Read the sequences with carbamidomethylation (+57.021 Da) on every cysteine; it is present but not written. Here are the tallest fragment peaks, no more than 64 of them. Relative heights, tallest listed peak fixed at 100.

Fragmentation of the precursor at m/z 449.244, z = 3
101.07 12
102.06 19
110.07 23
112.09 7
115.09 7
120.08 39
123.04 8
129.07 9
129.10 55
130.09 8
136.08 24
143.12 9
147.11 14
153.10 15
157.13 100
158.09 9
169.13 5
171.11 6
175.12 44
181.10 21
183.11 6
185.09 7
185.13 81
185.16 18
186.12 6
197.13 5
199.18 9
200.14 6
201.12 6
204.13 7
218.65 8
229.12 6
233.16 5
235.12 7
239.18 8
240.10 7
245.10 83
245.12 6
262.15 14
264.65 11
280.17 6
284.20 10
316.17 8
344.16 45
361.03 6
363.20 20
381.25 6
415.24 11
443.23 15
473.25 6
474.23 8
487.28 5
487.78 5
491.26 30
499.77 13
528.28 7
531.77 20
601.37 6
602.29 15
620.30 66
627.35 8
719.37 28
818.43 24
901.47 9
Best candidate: ALVPM[Oxidation]VVEQTSR
Posterior probability: 99%
Not ruled out: none in contention
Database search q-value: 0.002
From protein: ATP-dependent Clp protease proteolytic subunit (clpP, B6EHK3)
Residues: 15-26
Taxon: Aliivibrio salmonicida
Cleavage: one end was not made by the enzyme
Fragment ions:
| m/z | ion |
|---|---|
| 157.13 | a2 |
| 245.10 | PM[Oxidation] internal |
| 185.13 | b2 |
| 620.30 | y5 |
| 344.16 | VPM[Oxidation] internal |
| 175.12 | y1 |
| 491.26 | y4 |
| 719.37 | y6 |
| 818.43 | y7 |
| 363.20 | y3 |
| 531.77 | y9++ |
| 102.06 | immonium E |
| 443.23 | VPM[Oxidation]V internal |
| 602.29 | y5-H2O |
| 262.15 | y2 |
| 499.77 | y9-CH4SO++ |
| 101.07 | immonium Q |
| 284.20 | b3 |
| 158.09 | y1-NH3 |
| 901.47 | y8-CH4SO |
| 474.23 | y4-NH3 |
| 627.35 | b6 |
| 112.09 | immonium R-NH3 |
| 528.28 | b5 |
| 473.25 | y4-H2O |
| 229.12 | VE internal |
| 201.12 | VE-CO internal |
| 381.25 | b4 |
| 245.12 | y2-NH3 |
| 197.13 | VP internal |
| 169.13 | VP-CO internal |

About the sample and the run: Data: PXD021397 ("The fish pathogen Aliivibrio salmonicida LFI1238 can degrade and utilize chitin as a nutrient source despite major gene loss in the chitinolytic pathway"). The sample originates from Aliivibrio salmonicida LFI1238. Experimental condition: strain: LFI1238; medium: minimal medium with 1% beta-chitin as sole carbon source; time: mid-exponential phase. For digestion, trypsin was used. These are HCD spectra acquired on Q Exactive.